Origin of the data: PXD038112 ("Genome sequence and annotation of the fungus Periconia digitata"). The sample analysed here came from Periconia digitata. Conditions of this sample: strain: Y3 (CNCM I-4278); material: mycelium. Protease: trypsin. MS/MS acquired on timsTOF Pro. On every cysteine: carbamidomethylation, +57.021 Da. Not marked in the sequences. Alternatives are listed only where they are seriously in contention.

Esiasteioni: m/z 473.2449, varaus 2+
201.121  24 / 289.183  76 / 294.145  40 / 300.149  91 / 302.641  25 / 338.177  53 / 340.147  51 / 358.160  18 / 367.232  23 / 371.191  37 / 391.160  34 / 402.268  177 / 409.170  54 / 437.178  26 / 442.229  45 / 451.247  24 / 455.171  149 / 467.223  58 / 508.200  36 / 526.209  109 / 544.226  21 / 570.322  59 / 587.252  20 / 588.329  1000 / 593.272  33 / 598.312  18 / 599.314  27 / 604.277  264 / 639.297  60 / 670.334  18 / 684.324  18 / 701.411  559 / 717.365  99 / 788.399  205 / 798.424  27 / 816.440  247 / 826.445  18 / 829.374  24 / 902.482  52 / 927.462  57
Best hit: EDLDALAAK (99%)
Modifications: none; Molecular formula: C40H68N10O16; Precursor mass error: -6.6 ppm; Source protein: NADH-cytochrome b5 reductase (PDIGIT_LOCUS14039, A0A9W4US58); Taxon: Periconia digitata; Observed mass: 944.475 Da; Residues whose order the peaks leave open: D4-A5, A7-K9
Identified fragments:
  201.121 y_2-NH3
  289.183 y_3
  340.147 b_3-H2O
  358.160 b_3
  371.191 internal DALA
  402.268 y_4
  455.171 b_4-H2O
  526.209 b_5-H2O
  544.226 b_5
  570.322 y_6-H2O
  588.329 y_6
  639.297 b_6-H2O
  701.411 y_7
  798.424 y_8-H2O
  816.440 y_8